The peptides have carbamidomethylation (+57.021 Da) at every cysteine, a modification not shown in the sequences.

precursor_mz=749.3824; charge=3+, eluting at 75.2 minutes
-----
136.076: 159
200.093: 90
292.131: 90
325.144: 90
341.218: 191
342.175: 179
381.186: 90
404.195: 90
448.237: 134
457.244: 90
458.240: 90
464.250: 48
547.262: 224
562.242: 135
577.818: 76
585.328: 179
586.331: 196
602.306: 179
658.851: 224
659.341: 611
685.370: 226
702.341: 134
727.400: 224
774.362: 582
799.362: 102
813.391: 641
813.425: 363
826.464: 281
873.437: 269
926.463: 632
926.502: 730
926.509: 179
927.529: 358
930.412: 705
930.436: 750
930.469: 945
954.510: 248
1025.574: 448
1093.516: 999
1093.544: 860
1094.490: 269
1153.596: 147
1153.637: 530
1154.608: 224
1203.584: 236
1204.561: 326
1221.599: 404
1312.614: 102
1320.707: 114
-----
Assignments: 136.08 (imm(Y)), 292.13 (QY internal), 341.22 (LVQ internal), 342.18 (b4+), 448.24 (y4+), 547.26 (y10++), 658.85 (b12++), 659.34 (y6+), 774.36 (y7+), 813.43 (b8+), 873.44 (y8+), 926.50 (b9+), 930.47 (y9+), 1025.57 (b10+), 1093.52 (y10+), 1153.64 (b11+), 1203.58 (y11-H2O+), 1204.56 (y11-NH3+), 1221.60 (y11+)
Sequence: AQAAKDDLLVQYGVDNPDSVK [0.99]
Modified residues: none
Chemical formula: C97H156N26O35
Error: +1.2 ppm
Share of listed intensity explained: 50%
Cleavages seen: 10 of 20
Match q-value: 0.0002
Species: Fasciola hepatica

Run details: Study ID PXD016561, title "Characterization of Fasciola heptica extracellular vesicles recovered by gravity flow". The sample was taken from Fasciola hepatica. Sample conditions: material: extracellular vesicles from excretory-secretory products; time: adult stage, 5 h culture; extract: gravity flow dialysis isolation. The enzyme used for digestion was trypsin.